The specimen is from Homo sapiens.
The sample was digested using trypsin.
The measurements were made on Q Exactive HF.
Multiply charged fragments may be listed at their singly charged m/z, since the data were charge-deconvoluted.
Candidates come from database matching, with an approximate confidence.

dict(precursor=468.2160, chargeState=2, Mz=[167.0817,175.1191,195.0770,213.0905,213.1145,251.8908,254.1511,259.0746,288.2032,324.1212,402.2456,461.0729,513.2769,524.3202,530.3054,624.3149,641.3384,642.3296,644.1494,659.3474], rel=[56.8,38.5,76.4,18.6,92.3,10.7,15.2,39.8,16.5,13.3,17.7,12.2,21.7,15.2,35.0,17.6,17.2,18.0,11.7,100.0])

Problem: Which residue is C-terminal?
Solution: Arginine [R].

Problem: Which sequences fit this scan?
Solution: M[+15.9949]EEQQVR
Confidence: firm, 98%

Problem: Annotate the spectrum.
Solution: 175.1191 = y1 | 402.2456 = y3 | 530.3054 = y4 | 659.3474 = y5 | 513.2769 = y4-NH3 | 641.3384 = y5-H2O | 642.3296 = y5-NH3 | 259.0746 = b2-H2O

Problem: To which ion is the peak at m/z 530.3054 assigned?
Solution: The signal at m/z 530.3054 is annotated y4: the last 4 residues (QQVR), charge 1+.